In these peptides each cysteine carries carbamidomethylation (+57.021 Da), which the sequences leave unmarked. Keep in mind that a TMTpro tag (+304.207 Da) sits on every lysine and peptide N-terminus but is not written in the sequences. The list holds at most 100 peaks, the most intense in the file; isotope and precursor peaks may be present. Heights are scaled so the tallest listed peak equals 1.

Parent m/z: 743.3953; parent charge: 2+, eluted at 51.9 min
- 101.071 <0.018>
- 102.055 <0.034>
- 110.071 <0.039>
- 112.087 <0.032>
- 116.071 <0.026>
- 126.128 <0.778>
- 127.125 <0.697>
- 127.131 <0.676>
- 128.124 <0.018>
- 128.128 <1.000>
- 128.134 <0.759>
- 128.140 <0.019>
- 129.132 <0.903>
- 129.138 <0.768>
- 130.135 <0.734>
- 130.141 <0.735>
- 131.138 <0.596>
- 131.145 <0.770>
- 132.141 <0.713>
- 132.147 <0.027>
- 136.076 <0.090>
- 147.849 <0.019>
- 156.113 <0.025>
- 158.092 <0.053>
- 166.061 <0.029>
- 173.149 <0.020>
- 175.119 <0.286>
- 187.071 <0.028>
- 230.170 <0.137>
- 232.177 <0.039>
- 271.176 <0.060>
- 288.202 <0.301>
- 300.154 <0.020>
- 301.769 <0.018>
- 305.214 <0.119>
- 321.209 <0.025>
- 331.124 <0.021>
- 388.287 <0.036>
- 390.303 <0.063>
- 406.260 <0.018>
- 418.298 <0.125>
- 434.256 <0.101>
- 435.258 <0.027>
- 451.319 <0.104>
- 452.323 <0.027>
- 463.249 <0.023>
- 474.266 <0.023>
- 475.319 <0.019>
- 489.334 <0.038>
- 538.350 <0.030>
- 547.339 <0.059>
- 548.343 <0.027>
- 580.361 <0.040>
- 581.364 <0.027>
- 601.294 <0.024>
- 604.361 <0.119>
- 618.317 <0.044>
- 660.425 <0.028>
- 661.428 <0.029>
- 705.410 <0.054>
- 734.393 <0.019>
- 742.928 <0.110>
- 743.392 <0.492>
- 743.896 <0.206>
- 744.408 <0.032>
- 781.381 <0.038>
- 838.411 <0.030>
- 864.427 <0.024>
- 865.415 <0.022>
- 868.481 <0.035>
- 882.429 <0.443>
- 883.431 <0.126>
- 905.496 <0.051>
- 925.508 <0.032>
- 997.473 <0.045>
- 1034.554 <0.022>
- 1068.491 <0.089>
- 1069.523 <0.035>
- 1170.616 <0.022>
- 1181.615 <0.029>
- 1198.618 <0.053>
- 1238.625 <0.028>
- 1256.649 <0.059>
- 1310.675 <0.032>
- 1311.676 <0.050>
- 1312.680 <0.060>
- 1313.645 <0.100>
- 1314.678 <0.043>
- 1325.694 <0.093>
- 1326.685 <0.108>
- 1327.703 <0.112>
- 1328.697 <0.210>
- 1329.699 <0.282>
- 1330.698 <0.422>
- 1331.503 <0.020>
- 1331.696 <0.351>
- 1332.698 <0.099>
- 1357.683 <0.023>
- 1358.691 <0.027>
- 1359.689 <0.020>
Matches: {"LADTYGSGELR": "confident"}
Modifications: only the fixed ones
Formula: C58[13C]7H105N15[15N]2O22
Calculated monoisotopic mass: 1484.7796 Da
Precursor error: -2.4 ppm
Bond coverage: 8 of 10
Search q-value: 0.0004
Neutral mass: 1484.776 Da
Order not shown by the fragments: G6-S7, G8-E9
Fragment annotation:
128.128: tag reporter
129.132: tag reporter
126.128: tag reporter
131.145: tag reporter
129.138: tag reporter
128.134: tag reporter
130.141: tag reporter
130.135: tag reporter
132.141: tag reporter
127.125: tag reporter
127.131: tag reporter
131.138: tag reporter
743.392: precursor 2+
882.429: y8
288.202: y2
175.119: y1
743.896: precursor 2+ isotope
883.431: y8 isotope
418.298: b1
305.214: cleaved tag
604.361: b3
136.076: immonium Y
1068.491: y10
390.303: a1
1312.680: b10 isotope
271.176: y2-NH3
705.410: b4
158.092: y1-NH3
1311.676: b10
618.317: y6
489.334: b2
781.381: y7
102.055: immonium E
112.087: immonium R-NH3
132.147: tag reporter
601.294: y6-NH3
864.427: y8-H2O
474.266: y4
331.124: int. GSGE
300.154: int. GEL
734.393: precursor-H2O 2+
128.140: tag reporter
128.124: tag reporter

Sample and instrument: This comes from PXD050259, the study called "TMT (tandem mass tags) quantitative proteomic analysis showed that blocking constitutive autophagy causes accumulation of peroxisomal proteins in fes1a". This one is from Arabidopsis thaliana. The enzyme used for digestion was trypsin. MS instrument: Q Exactive HF | fragmentation: HCD.